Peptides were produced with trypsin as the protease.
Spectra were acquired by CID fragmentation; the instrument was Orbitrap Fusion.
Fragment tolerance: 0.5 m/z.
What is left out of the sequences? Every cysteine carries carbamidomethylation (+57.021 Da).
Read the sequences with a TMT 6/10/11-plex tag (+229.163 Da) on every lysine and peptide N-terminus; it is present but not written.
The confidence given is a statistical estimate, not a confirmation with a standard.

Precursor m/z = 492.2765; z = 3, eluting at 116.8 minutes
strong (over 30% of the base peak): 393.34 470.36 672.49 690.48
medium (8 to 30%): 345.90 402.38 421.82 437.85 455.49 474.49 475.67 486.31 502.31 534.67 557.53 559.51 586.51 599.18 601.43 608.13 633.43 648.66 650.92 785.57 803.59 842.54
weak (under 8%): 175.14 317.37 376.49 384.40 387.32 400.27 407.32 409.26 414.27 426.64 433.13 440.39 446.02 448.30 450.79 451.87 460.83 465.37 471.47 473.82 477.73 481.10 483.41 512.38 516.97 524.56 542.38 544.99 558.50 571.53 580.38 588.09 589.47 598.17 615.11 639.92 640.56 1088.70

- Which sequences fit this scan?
    EEALLGMDLVR (confidence 0.99)

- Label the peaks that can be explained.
  b(2)-H2O at 470.36 | y(6) at 690.48 | b(5)^2 at 393.34 | b(4) at 672.49 | b(6)^2 at 421.82 | y(4) at 502.31 | b(10)^2 at 650.92 | b(6) at 842.54 | b(9)^2 at 601.43 | y(5) at 633.43 | y(7)^2 at 402.38 | y(6)^2 at 345.90 | y(7) at 803.59 | b(5) at 785.57 | b(2)-H2O isotope at 471.47 | y(5)^2 at 317.37 | y(3) at 387.32 | b(8)^2 at 544.99 | b(5)-H2O^2 at 384.40 | y(1) at 175.14 | b(8) at 1088.70

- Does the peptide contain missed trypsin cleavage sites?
  No.

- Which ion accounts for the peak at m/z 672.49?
  The ion at m/z 672.49 is b(4), corresponding to the first 4 residues (EEAL), charge 1+.